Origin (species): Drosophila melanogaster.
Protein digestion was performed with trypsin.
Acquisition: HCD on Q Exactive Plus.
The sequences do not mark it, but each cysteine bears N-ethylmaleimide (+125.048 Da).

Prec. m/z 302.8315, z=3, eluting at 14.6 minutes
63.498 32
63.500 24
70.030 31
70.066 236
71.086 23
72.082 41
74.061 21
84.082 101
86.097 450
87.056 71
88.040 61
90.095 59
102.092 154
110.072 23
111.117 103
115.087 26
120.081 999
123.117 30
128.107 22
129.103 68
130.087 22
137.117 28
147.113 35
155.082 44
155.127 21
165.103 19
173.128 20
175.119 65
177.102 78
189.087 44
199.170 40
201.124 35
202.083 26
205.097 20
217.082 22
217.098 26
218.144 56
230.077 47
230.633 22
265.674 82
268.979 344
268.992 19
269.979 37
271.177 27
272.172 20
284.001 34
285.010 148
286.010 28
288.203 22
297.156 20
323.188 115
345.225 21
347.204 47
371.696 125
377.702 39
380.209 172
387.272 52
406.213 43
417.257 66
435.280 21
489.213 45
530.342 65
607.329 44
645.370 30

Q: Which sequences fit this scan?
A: FNDLNRK
Conf.: 98%
Could also be: none close

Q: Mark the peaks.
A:
74.061 y1^2
84.082 imm K-NH3
86.097 imm L/I
87.056 imm N
88.040 imm D
120.081 imm F
129.103 y1-H2O
130.087 y1-NH3
147.113 y1
202.083 internal ND-CO
230.077 internal ND
265.674 y4^2
297.156 precursor-NH3^3
323.188 y5^2
371.696 y6-NH3^2
380.209 y6^2
417.257 y3
530.342 y4
645.370 y5